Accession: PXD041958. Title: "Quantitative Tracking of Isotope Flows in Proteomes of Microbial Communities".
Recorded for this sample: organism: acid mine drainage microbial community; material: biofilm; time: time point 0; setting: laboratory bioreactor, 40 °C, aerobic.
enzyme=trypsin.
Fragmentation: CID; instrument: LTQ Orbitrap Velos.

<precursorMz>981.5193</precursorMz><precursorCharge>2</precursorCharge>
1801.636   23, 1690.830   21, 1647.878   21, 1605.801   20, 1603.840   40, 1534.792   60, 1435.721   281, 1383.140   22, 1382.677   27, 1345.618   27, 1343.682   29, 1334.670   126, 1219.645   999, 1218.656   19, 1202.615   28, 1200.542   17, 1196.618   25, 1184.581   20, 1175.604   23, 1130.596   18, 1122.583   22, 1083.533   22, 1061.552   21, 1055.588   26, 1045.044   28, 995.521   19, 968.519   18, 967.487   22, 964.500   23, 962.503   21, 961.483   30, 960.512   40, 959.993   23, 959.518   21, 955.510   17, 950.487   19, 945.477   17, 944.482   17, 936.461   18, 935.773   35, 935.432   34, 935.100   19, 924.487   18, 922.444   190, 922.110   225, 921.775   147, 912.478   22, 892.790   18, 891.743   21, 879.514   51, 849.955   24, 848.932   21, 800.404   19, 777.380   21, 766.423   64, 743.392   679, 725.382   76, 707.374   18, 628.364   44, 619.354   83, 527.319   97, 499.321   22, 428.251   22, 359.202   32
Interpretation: KGQ(deam)LVTDPNELFFLSPR - 0.95
Modified residues: deamidation on Q3; Precursor error: -0.9 ppm; Matched intensity: 66%; Cleavages seen: 10 of 16
Annotated peaks:
1801.636   23 (?), 1690.830   21 (?), 1647.878   21 (y14), 1605.801   20 (?), 1603.840   40 (b14), 1534.792   60 (y13), 1435.721   281 (y12), 1383.140   22 (?), 1382.677   27 (?), 1345.618   27 (?), 1343.682   29 (b12), 1334.670   126 (y11), 1219.645   999 (y10), 1218.656   19 (?), 1202.615   28 (y10-17), 1200.542   17 (?), 1196.618   25 (b11), 1184.581   20 (?), 1175.604   23 (?), 1130.596   18 (?), 1122.583   22 (y9), 1083.533   22 (b10), 1061.552   21 (?), 1055.588   26 (?), 1045.044   28 (?), 995.521   19 (?), 968.519   18 (?), 967.487   22 (?), 964.500   23 (?), 962.503   21 (?), 961.483   30 (?), 960.512   40 (?), 959.993   23 (?), 959.518   21 (?), 955.510   17 (?), 950.487   19 (?), 945.477   17 (?), 944.482   17 (?), 936.461   18 (?), 935.773   35 (?), 935.432   34 (?), 935.100   19 (?), 924.487   18 (?), 922.444   190 (?), 922.110   225 (?), 921.775   147 (?), 912.478   22 (?), 892.790   18 (?), 891.743   21 (?), 879.514   51 (y7), 849.955   24 (?), 848.932   21 (?), 800.404   19 (?), 777.380   21 (?), 766.423   64 (y6), 743.392   679 (b7), 725.382   76 (b7-18), 707.374   18 (?), 628.364   44 (b6), 619.354   83 (y5), 527.319   97 (b5), 499.321   22 (a5), 428.251   22 (b4), 359.202   32 (y3)